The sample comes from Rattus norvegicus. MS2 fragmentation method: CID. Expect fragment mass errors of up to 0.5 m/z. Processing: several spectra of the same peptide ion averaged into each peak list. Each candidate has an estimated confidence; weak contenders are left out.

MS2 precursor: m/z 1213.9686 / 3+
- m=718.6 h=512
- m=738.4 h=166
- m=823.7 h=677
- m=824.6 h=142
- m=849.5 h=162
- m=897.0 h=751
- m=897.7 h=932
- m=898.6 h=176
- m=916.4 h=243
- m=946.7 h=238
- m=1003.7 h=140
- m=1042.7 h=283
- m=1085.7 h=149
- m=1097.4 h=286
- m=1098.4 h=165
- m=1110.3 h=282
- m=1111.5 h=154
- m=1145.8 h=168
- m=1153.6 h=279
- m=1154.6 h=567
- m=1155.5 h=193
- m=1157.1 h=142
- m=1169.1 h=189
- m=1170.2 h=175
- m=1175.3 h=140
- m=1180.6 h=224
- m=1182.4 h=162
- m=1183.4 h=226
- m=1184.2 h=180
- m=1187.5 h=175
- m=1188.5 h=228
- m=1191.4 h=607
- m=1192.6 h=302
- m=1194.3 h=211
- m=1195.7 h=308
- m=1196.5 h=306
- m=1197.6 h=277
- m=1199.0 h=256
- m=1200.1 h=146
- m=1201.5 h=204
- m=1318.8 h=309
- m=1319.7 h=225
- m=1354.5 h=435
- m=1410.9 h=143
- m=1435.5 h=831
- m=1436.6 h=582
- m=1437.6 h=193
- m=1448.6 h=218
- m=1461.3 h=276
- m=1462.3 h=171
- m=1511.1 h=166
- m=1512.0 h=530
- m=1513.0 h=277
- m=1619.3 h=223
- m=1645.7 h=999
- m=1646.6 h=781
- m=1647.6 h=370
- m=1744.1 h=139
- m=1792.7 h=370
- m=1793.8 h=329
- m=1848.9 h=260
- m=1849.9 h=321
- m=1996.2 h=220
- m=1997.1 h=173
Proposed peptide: YLQTLTTIAAEKNSTIVFPLPIDMLQGIMGSHH
Match probability: 90%
Chemical formula: C164H263N41O48S2
Share of listed intensity explained: 35%
Stretches of unproven order: Y1-L5, T6-N13, S14-I16, P19-L20, P21-D23, M24-Q26, G27-H33
Assigned peaks:
- m=718.6 h=512 <?>
- m=738.4 h=166 <y7>
- m=823.7 h=677 <?>
- m=824.6 h=142 <?>
- m=849.5 h=162 <?>
- m=897.0 h=751 <y16 2+>
- m=897.7 h=932 <?>
- m=898.6 h=176 <?>
- m=916.4 h=243 <b8-H2O>
- m=946.7 h=238 <y17 2+>
- m=1003.7 h=140 <?>
- m=1042.7 h=283 <?>
- m=1085.7 h=149 <?>
- m=1097.4 h=286 <y20 2+>
- m=1098.4 h=165 <?>
- m=1110.3 h=282 <y10>
- m=1111.5 h=154 <y10 M+1>
- m=1145.8 h=168 <?>
- m=1153.6 h=279 <?>
- m=1154.6 h=567 <?>
- m=1155.5 h=193 <?>
- m=1157.1 h=142 <?>
- m=1169.1 h=189 <?>
- m=1170.2 h=175 <?>
- m=1175.3 h=140 <?>
- m=1180.6 h=224 <?>
- m=1182.4 h=162 <?>
- m=1183.4 h=226 <?>
- m=1184.2 h=180 <?>
- m=1187.5 h=175 <b11-H2O>
- m=1188.5 h=228 <b11-NH3>
- m=1191.4 h=607 <?>
- m=1192.6 h=302 <?>
- m=1194.3 h=211 <?>
- m=1195.7 h=308 <?>
- m=1196.5 h=306 <?>
- m=1197.6 h=277 <?>
- m=1199.0 h=256 <b22-H2O 2+>
- m=1200.1 h=146 <?>
- m=1201.5 h=204 <?>
- m=1318.8 h=309 <?>
- m=1319.7 h=225 <?>
- m=1354.5 h=435 <?>
- m=1410.9 h=143 <?>
- m=1435.5 h=831 <y13>
- m=1436.6 h=582 <y13 M+1>
- m=1437.6 h=193 <?>
- m=1448.6 h=218 <?>
- m=1461.3 h=276 <?>
- m=1462.3 h=171 <?>
- m=1511.1 h=166 <y28 2+>
- m=1512.0 h=530 <?>
- m=1513.0 h=277 <?>
- m=1619.3 h=223 <?>
- m=1645.7 h=999 <y15>
- m=1646.6 h=781 <y15 M+1>
- m=1647.6 h=370 <?>
- m=1744.1 h=139 <?>
- m=1792.7 h=370 <y16>
- m=1793.8 h=329 <y16 M+1>
- m=1848.9 h=260 <?>
- m=1849.9 h=321 <?>
- m=1996.2 h=220 <?>
- m=1997.1 h=173 <?>